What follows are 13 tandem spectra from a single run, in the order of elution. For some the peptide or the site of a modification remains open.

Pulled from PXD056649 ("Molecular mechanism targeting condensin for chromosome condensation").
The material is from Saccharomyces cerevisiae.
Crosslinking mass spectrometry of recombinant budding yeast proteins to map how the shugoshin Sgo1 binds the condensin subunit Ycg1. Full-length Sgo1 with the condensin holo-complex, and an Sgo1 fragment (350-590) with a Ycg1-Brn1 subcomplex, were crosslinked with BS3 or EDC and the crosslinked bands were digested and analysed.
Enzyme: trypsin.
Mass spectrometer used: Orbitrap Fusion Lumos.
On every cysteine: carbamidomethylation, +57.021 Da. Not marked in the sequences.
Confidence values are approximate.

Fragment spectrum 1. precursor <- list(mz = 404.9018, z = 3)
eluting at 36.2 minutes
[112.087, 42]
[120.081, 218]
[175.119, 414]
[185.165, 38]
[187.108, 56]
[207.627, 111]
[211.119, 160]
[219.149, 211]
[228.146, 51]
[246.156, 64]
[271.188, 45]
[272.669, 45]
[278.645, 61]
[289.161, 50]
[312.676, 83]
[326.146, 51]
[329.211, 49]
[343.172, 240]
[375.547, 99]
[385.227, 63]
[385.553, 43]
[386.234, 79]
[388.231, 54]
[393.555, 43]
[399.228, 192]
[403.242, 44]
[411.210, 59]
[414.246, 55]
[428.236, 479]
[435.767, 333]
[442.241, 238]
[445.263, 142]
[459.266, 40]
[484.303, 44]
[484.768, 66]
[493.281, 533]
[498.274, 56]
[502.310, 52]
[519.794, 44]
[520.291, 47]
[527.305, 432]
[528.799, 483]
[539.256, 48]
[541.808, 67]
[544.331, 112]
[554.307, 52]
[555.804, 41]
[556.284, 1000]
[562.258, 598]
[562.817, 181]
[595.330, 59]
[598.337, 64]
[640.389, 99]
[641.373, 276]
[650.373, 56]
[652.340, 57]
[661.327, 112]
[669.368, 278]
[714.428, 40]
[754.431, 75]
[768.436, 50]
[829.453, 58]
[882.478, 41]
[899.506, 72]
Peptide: ARDVNIVNRR
Assignment confidence: confident, 99%
Elemental formula: C49H89N21O15; Monoisotopic mass: 1211.6847 Da; Share of listed intensity explained: 65%; Measured neutral mass: 1211.684 Da
Peak labels:
556.284	b5
493.281	y8++
428.236	y3-NH3
527.305	y4-NH3
175.119	y1
435.767	y7++
669.368	b6
641.373	a6
343.172	b3
442.241	b4
399.228	precursor-NH3+++
562.817	y9-NH3++
211.119	b2-NH3
445.263	y3
544.331	y4
640.389	y5-NH3
386.234	y6++
754.431	y6-NH3
484.768	y8-NH3++
278.645	b5++
652.340	b6-NH3
414.246	a4
326.146	b3-NH3
228.146	b2
768.436	b7
329.211	y5++
539.256	b5-NH3
520.291	b9++ iso1
272.669	y4++
519.794	b9++
112.087	imm R-NH3
882.478	b8

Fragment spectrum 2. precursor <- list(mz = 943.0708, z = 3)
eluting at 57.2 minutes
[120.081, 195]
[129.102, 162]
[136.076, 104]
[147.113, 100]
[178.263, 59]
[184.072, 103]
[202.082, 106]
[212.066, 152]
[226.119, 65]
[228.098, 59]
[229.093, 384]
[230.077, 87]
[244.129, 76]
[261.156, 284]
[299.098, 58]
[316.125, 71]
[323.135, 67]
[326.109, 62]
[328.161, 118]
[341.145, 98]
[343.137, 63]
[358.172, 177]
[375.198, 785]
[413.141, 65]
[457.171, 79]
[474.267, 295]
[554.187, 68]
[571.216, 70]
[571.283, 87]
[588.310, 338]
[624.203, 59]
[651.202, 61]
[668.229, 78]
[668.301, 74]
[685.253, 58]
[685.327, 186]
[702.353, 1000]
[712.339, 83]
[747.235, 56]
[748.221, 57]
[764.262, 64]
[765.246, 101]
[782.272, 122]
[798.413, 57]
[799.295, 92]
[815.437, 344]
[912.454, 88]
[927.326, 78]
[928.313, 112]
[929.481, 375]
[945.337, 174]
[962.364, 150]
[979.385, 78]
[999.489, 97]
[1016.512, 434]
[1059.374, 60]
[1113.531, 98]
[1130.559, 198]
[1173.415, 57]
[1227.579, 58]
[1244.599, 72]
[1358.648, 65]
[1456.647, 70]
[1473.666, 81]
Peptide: GTSNNNNNYNNFDNNNSNINNVNNK
Assignment confidence: confident, 99%
Elemental formula: C111H167N41O47; Monoisotopic mass: 2826.1938 Da; Share of listed intensity explained: 79%; Measured neutral mass: 2826.191 Da
Peak labels:
702.353	y6
375.198	y3
1016.512	y9
229.093	NN internal
929.481	y8
815.437	y7
588.310	y5
474.267	y4
261.156	y2
1130.559	y10
120.081	imm F
685.327	y6-NH3
358.172	y3-NH3
129.102	y1-H2O
962.364	b9-NH3
328.161	NNV internal
202.082	SN internal
136.076	imm Y
184.072	SN-H2O internal
147.113	y1
1113.531	y10-NH3
999.489	y9-NH3
799.295	b8-NH3
912.454	y8-NH3
230.077	DN internal
571.283	y5-NH3
1473.666	y13
457.171	b5-NH3
979.385	b9
244.129	y2-NH3
1244.599	y11
316.125	SNN internal
1456.647	y13-NH3
571.216	b6-NH3
1358.648	y12
343.137	NNN internal
228.098	b3-H2O
1227.579	y11-NH3
685.253	b7-NH3
798.413	y7-NH3

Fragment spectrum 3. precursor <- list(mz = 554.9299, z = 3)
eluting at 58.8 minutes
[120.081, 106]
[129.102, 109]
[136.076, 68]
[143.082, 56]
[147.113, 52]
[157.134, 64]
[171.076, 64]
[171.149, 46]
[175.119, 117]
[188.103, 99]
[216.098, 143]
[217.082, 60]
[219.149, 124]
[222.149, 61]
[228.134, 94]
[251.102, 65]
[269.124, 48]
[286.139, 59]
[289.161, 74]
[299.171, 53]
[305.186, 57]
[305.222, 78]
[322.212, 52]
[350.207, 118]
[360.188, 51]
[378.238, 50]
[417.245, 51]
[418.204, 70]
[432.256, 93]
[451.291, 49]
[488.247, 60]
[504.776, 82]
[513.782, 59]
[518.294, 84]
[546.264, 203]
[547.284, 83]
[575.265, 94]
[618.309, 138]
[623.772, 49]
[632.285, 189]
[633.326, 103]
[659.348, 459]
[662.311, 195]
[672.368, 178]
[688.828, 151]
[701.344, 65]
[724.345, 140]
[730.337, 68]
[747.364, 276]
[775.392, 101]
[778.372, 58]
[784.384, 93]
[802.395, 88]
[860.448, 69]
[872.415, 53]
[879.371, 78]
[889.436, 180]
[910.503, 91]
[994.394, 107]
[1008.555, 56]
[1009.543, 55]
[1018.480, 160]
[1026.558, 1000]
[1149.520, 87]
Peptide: NTALNMENLDDERK
Assignment confidence: confident, 99%
Elemental formula: C66H111N21O27S; Monoisotopic mass: 1661.7679 Da; Share of listed intensity explained: 29%; Measured neutral mass: 1661.768 Da
Peak labels:
662.311	y5
632.285	y10++
889.436	y7
1018.480	y8
688.828	y11++
216.098	b2
724.345	y12++
129.102	y1-H2O
775.392	y6
188.103	a2
575.265	y9++
432.256	y3
1149.520	y9
547.284	y4
299.171	ALN internal
872.415	y7-NH3
147.113	y1
623.772	y10-NH3++
269.124	b3-H2O

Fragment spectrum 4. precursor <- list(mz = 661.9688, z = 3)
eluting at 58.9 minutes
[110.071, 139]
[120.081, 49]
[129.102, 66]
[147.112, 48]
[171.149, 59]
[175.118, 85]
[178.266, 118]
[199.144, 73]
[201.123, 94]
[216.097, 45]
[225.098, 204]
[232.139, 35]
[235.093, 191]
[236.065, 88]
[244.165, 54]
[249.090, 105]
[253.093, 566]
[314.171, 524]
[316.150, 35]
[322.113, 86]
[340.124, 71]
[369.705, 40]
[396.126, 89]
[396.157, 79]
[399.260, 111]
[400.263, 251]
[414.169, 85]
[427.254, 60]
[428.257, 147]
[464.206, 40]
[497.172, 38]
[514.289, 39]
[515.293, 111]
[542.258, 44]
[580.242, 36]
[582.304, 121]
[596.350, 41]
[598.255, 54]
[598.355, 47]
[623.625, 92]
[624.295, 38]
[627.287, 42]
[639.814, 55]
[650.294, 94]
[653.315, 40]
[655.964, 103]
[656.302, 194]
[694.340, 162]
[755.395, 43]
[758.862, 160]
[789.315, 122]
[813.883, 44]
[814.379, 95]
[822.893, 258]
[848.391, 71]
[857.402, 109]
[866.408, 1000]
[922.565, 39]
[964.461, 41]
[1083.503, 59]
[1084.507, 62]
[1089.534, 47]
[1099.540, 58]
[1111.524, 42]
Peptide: DHSQEGTTFNERPYFR
Assignment confidence: fairly confident, 90%
Elemental formula: C86H122N26O29; Monoisotopic mass: 1982.8871 Da; Share of listed intensity explained: 51%; Measured neutral mass: 1982.885 Da
Peak labels:
866.408	y14++
253.093	b2
822.893	y13++
225.098	a2
656.302	precursor-H2O+++ iso1
694.340	y11++
758.862	y12++
110.071	imm H
582.304	y4
857.402	y14-H2O++
655.964	precursor-H2O+++
814.379	y13-NH3++
623.625	y15+++
322.113	b3-H2O
175.118	y1
340.124	b3
120.081	imm F
216.097	SQ internal
813.883	y13-H2O++
1111.524	y8-NH3
964.461	y7-NH3
369.705	y5++

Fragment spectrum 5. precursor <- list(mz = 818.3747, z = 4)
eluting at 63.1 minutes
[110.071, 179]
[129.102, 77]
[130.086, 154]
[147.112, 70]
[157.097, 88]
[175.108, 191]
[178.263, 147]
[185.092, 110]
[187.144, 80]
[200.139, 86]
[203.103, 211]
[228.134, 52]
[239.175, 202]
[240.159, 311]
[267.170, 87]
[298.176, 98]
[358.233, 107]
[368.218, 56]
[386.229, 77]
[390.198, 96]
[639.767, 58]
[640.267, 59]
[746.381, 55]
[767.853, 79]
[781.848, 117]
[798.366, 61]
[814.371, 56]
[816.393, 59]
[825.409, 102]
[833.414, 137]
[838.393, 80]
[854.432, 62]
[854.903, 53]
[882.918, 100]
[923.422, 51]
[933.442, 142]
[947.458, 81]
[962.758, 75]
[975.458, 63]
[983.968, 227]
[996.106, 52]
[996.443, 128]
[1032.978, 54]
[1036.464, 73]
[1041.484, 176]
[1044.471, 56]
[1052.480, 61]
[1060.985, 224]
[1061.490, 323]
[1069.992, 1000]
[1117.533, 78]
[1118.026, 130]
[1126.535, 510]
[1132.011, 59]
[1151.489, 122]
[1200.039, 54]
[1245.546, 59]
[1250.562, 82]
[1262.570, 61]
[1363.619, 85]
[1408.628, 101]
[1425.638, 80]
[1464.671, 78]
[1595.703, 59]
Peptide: GEKTEDEIHEDTAHLMATSNNNSNNKNEK
Assignment confidence: fairly confident, 90%
Elemental formula: C130H208N42O55S; Monoisotopic mass: 3269.4491 Da; Share of listed intensity explained: 22%; Measured neutral mass: 3269.470 Da
Peak labels:
1061.490	y9
110.071	imm H
130.086	y1-NH3
833.414	y7
996.443	b18-NH3++
1151.489	b10-NH3
390.198	y3
1363.619	y12
947.458	y8
129.102	y1-H2O
147.112	y1
1262.570	y11
816.393	y7-NH3
1245.546	y11-NH3
1044.471	y9-NH3
746.381	y6

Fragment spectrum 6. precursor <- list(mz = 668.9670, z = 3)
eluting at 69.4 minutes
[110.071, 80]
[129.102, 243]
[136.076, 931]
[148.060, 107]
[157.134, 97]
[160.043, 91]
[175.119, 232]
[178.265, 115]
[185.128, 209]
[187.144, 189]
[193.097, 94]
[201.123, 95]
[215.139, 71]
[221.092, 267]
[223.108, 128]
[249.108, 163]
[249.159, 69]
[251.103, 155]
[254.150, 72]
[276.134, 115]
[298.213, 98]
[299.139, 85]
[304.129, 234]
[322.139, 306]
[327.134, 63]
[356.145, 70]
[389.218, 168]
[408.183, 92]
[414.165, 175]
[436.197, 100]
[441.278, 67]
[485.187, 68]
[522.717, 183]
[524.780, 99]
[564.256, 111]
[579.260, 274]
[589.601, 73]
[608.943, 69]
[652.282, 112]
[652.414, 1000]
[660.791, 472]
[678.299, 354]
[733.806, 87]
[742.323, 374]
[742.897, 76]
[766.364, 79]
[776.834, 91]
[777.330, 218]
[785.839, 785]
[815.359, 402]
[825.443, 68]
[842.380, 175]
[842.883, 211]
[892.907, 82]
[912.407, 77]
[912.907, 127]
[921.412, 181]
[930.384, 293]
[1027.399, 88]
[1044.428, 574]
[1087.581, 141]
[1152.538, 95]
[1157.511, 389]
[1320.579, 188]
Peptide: YGTLSYYLNDHNQTCR
Assignment confidence: confident, 99%
Elemental formula: C86H125N25O29S; Monoisotopic mass: 2003.8796 Da; Share of listed intensity explained: 73%; Measured neutral mass: 2003.879 Da
Peak labels:
136.076	imm Y
785.839	y12++
1044.428	y8
660.791	y10++
815.359	y6
1157.511	y9
742.323	y11++
678.299	y5
322.139	b3
930.384	y7
579.260	y9++
221.092	b2
304.129	b3-H2O
175.119	y1
777.330	y12-NH3++
842.883	y13++ iso1
187.144	TL-CO internal
1320.579	y10
522.717	y8++
921.412	y15++
414.165	SYY internal
842.380	y13++
251.103	SY internal
223.108	SY-CO internal
912.907	y15-NH3++
652.282	y10-NH3++
564.256	y4
436.197	y3
201.123	LS internal
193.097	a2
408.183	y6++
776.834	b13-NH3++
1027.399	y8-NH3
733.806	y11-NH3++
299.139	YY-CO internal
892.907	y14++
110.071	imm H
912.407	y15-H2O++
215.139	TL internal
327.134	YY internal

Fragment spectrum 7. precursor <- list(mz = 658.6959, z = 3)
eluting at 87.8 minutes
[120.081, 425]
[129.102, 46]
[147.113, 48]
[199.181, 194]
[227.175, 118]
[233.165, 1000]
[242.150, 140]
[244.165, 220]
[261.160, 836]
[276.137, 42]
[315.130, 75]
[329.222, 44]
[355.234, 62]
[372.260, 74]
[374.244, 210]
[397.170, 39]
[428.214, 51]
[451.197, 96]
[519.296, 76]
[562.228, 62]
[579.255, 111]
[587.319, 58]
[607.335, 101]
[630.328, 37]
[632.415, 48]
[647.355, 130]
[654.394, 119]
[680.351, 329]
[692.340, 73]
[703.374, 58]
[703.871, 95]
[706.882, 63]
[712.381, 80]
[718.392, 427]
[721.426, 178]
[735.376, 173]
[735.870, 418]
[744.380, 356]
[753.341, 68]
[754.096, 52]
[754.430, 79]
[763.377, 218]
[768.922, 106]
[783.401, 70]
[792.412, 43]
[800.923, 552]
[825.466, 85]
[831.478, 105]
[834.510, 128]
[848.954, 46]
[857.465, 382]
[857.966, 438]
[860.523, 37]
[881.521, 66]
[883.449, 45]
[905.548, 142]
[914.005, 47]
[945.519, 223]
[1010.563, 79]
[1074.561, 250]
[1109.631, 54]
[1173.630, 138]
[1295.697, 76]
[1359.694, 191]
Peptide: FLILQGEVENIAQM[Oxidation]KPK
Assignment confidence: confident, 99%
Elemental formula: C89H148N22O26S; Monoisotopic mass: 1973.0656 Da; Share of listed intensity explained: 83%; Measured neutral mass: 1973.066 Da
Peak labels:
233.165	a2
261.160	b2
800.923	y14++
857.966	y15++ iso1
718.392	y6
120.081	imm F
735.870	y13-NH3++
857.465	y15++
744.380	y13++
680.351	y12++
1074.561	y9
945.519	y8
244.165	y2
374.244	b3
199.181	LI-CO internal
1359.694	y12
735.376	y13-H2O++
242.150	LQ internal
1173.630	y10
647.355	y5
654.394	b6-H2O
227.175	LI internal
768.922	y14-CH4SO++
831.478	y7
825.466	y15-CH4SO++
712.381	y13-CH4SO++
1010.563	y9-CH4SO
1295.697	y12-CH4SO
519.296	y4
315.130	QGE internal
372.260	y3
881.521	y8-CH4SO
355.234	y3-NH3
587.319	y10++
1109.631	y10-CH4SO
428.214	LQGE internal
147.113	y1
914.005	y16++
848.954	y15-NH3++
129.102	y1-H2O
792.412	y14-NH3++
276.137	M[Oxidation]K internal
630.328	y5-NH3

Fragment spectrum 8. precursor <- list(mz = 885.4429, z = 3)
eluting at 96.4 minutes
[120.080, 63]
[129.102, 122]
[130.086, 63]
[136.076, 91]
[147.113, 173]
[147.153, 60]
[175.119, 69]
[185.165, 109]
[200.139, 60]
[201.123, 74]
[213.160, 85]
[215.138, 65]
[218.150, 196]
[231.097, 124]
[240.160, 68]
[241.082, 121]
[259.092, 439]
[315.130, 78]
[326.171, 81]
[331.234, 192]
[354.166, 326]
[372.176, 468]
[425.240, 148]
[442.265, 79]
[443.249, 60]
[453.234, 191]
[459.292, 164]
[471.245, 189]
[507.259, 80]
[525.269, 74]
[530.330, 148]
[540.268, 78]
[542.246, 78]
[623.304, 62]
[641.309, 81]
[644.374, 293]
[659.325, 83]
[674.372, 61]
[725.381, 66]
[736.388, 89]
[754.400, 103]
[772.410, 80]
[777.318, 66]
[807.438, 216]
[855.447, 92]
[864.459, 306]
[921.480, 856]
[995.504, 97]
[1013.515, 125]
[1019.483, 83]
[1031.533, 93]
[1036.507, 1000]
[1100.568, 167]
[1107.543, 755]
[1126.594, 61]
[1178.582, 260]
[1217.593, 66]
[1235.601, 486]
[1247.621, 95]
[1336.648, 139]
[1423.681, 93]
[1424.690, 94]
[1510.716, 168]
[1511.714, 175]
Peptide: EELVSTLTTGISSTGAADGGYNAQLAK
Assignment confidence: confident, 99%
Elemental formula: C112H184N30O44; Monoisotopic mass: 2653.3083 Da; Share of listed intensity explained: 87%; Measured neutral mass: 2653.307 Da
Peak labels:
1036.507	y10
921.480	y9
1107.543	y11
1235.601	y13
372.176	b3
259.092	b2
354.166	b3-H2O
864.459	y8
644.374	y6
1178.582	y12
807.438	y7
218.150	y2
331.234	y3
453.234	b4-H2O
471.245	b4
1511.714	y16 iso1
147.113	y1
1510.716	y16
459.292	y4
530.330	y5
1336.648	y14
1013.515	b10-H2O
231.097	a2
129.102	y1-H2O
241.082	b2-H2O
185.165	LV-CO internal
754.400	b7-H2O
1424.690	y15 iso1
1423.681	y15
1031.533	b10
855.447	b8-H2O
136.076	imm Y
213.160	LV internal
1019.483	y10-NH3
659.325	b6
641.309	b6-H2O
772.410	b7
442.265	y4-NH3
540.268	b5-H2O
315.130	GAAD internal
201.123	y2-NH3
1217.593	y13-H2O
215.138	TL internal
130.086	y1-NH3
1126.594	b11-H2O
443.249	a4
200.139	y2-H2O

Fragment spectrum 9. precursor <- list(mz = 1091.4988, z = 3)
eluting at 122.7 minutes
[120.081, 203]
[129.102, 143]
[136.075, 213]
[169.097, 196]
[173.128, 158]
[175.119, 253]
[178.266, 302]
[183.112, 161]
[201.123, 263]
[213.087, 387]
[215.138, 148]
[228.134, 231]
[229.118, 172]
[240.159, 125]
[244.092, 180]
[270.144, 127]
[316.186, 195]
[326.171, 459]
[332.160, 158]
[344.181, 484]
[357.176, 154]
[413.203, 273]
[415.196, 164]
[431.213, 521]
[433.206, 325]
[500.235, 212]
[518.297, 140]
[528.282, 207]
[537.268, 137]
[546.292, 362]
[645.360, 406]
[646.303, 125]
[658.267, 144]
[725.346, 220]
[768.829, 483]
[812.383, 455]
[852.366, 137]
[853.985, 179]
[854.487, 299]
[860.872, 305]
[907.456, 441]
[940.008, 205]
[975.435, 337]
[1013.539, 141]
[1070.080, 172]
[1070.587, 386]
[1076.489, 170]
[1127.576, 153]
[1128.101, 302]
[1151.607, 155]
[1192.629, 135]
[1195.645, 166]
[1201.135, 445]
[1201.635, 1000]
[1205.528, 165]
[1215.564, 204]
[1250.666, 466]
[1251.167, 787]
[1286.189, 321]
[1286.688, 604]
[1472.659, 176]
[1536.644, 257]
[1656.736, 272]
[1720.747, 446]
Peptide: [Acetyl]-TSLSSQPAYTLVFDPSPSM[Oxidation]ETYSSTDFQK
Assignment confidence: fairly confident, 90%
Elemental formula: C144H214N32O53S; Monoisotopic mass: 3271.4755 Da; Share of listed intensity explained: 45%; Measured neutral mass: 3271.475 Da
Peak labels:
431.213	b4
344.181	b3
768.829	y13++
326.171	b3-H2O
812.383	y7
1720.747	y15
645.360	PAYTLV internal
213.087	b2-H2O
546.292	PAYTL internal
975.435	y8
433.206	PAYT internal
860.872	y15++
413.203	b4-H2O
1656.736	y15-CH4SO
1536.644	y13
725.346	y6
136.075	imm Y
500.235	b5-H2O
120.081	imm F
316.186	a3
1472.659	y13-CH4SO
1076.489	y9
1205.528	y10
332.160	PAY internal
129.102	y1-H2O
537.268	y4
852.366	y15-NH3++
646.303	b6

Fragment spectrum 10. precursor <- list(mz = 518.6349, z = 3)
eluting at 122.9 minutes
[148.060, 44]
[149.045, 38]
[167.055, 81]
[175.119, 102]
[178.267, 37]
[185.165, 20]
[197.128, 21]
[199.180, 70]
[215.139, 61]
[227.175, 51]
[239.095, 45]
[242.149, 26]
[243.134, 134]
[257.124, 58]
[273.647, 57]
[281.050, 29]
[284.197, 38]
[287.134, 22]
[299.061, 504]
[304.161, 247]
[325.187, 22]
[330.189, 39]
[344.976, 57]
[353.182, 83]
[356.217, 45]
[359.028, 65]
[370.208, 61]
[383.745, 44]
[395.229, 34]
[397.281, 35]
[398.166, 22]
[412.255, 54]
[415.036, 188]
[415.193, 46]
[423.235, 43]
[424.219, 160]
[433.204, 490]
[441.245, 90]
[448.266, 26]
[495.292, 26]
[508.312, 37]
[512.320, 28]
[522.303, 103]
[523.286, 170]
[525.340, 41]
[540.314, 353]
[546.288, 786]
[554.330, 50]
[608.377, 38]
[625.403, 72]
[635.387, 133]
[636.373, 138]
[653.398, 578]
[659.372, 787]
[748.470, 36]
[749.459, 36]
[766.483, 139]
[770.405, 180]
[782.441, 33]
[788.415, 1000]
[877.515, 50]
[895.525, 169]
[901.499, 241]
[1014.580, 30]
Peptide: QQIAVLIELLEER
Assignment confidence: confident, 99%
Elemental formula: C69H120N18O22; Monoisotopic mass: 1552.8825 Da; Share of listed intensity explained: 82%; Measured neutral mass: 1552.883 Da
Peak labels:
788.415	y6
659.372	y5
546.288	y4
653.398	b6
433.204	y3
540.314	b5
304.161	y2
901.499	y7
770.405	y6-H2O
523.286	b5-NH3
895.525	b8
424.219	b4-NH3
766.483	b7
636.373	b6-NH3
243.134	IE internal
635.387	b6-H2O
522.303	b5-H2O
175.119	y1
441.245	b4
353.182	b3-NH3
625.403	a6
199.180	LI-CO internal
370.208	b3
215.139	IE-CO internal
257.124	b2
273.647	y4++
412.255	QIAV internal
227.175	LI internal
877.515	b8-H2O
415.193	y3-H2O
356.217	LIE internal
423.235	b4-H2O
330.189	y5++
284.197	IAV internal
749.459	b7-NH3
748.470	b7-H2O
397.281	IAVL internal
1014.580	y8
512.320	a5
242.149	QI internal
287.134	y2-NH3

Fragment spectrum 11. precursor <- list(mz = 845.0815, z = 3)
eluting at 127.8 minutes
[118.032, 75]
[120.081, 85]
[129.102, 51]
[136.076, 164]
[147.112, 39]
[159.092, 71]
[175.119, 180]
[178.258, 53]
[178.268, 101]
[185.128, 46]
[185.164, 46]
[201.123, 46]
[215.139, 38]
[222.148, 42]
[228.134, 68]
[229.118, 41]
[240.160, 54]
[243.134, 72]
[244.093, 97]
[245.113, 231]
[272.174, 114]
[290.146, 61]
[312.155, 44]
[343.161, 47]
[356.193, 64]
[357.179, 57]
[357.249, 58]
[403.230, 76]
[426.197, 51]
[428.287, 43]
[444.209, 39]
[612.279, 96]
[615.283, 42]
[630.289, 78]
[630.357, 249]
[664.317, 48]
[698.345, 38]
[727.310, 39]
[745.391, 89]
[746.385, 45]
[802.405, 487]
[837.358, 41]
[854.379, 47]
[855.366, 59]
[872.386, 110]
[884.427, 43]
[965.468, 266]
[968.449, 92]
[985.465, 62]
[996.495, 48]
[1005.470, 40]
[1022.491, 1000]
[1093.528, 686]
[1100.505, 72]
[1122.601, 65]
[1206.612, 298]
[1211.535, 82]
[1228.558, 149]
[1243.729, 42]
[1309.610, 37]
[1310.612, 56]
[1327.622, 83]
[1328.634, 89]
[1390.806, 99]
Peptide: ESLNWNQIDQVLAGYGDNLIDR
Assignment confidence: confident, 99%
Elemental formula: C110H169N31O38; Monoisotopic mass: 2532.2245 Da; Share of listed intensity explained: 77%; Measured neutral mass: 2532.223 Da
Peak labels:
1022.491	y9
1093.528	y10
802.405	y7
1206.612	y11
965.468	y8
630.357	y5
175.119	y1
136.076	imm Y
1228.558	b10
872.386	b7
244.093	DQ internal
612.279	b5-H2O
968.449	b8-NH3
745.391	y6
1328.634	b11 iso1
1327.622	b11
1211.535	b10-NH3
630.289	b5
403.230	y3
1100.505	b9
159.092	imm W
228.134	LN internal
356.193	NQI internal
985.465	b8
290.146	y2
855.366	b7-NH3
357.179	QID internal
1310.612	b11-NH3
426.197	b4-H2O
854.379	b7-H2O
343.161	DQV internal
201.123	SL internal
185.128	LA internal
312.155	b3-H2O
229.118	ID internal
1005.470	y9-NH3
727.310	b6-NH3
444.209	b4
1309.610	b11-H2O

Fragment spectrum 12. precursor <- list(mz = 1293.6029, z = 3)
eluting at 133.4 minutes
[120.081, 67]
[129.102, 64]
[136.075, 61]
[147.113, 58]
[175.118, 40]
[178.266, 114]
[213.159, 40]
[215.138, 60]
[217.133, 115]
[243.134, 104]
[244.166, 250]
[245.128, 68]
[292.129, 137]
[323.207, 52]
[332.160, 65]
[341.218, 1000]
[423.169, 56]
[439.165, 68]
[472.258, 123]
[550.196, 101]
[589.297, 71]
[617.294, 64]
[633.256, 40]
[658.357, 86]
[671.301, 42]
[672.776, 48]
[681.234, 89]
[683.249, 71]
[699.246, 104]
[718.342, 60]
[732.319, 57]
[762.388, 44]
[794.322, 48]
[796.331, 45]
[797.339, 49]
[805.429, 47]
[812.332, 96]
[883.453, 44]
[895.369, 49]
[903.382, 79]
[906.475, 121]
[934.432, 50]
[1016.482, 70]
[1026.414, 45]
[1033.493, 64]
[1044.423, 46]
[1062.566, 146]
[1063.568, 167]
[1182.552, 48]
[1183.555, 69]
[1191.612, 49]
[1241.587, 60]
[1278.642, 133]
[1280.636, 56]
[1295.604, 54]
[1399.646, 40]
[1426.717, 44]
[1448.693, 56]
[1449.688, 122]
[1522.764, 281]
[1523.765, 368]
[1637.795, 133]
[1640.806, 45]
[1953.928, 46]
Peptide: EM[Oxidation]YQMITMGGNAELELVDSLDPFSEGVTFSVMPPK
Assignment confidence: leaning, 80%
Other candidates: EMYQM[Oxidation]ITMGGNAELELVDSLDPFSEGVTFSVMPPK - doubtful, 10%
Measured neutral mass: 3877.787 Da
Peak labels, taking the likeliest candidate:
341.218	y3
1523.765	y14 iso1
1522.764	y14
244.166	y2
1063.568	y10 iso1
1062.566	y10
292.129	YQ internal
1637.795	y15
1278.642	y12
472.258	y4
906.475	y8
217.133	PF-CO internal
699.246	b5
243.134	EL internal
550.196	b4-H2O
812.332	b6
681.234	b5-H2O
658.357	y6
245.128	PF internal
439.165	M[Oxidation]YQ internal
120.081	imm F
332.160	PFS internal
129.102	y1-H2O
617.294	PFSEGV internal
136.075	imm Y
215.138	IT internal
147.113	y1
423.169	YQM internal
323.207	y3-H2O
1191.612	y11
895.369	b7-H2O
794.322	b6-H2O
805.429	y7
1044.423	b8
1026.414	b8-H2O
213.159	LV internal

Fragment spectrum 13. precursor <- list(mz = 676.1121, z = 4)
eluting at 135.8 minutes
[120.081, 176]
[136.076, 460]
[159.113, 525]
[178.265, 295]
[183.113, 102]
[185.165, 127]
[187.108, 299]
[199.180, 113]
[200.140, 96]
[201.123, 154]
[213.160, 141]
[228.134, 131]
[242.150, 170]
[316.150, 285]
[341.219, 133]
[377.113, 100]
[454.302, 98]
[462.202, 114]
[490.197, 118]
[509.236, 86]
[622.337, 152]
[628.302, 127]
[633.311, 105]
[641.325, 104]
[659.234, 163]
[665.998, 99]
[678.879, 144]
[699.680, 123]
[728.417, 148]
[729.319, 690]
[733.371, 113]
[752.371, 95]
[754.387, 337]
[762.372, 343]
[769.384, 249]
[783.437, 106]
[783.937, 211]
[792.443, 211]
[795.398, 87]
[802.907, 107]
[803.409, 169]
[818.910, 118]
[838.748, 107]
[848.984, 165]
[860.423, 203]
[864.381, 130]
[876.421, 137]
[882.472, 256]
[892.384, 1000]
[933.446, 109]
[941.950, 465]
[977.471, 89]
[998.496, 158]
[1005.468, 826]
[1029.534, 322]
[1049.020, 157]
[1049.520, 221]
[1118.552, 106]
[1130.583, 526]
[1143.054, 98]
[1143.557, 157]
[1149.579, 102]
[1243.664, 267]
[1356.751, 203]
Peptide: HLEEYGYLIQVLLTFLQDELHK
Assignment confidence: confident, 99%
Elemental formula: C127H193N29O36; Monoisotopic mass: 2700.4163 Da; Share of listed intensity explained: 55%; Measured neutral mass: 2700.419 Da
Peak labels:
892.384	b7
1005.468	b8
729.319	b6
1130.583	y9
136.076	imm Y
1029.534	y8
1243.664	y10
882.472	y7
769.384	y6
783.937	y13-NH3++
792.443	y13++
1356.751	y11
120.081	imm F
242.150	IQ internal
848.984	y14++
622.337	y10++
728.417	y12++
678.879	y11++
213.160	VL internal
341.219	IQV internal
228.134	QV internal
185.165	VL-CO internal
783.437	y13-H2O++
1118.552	b9
641.325	y5
454.302	LIQV internal
200.140	QV-CO internal
977.471	a8
509.236	b4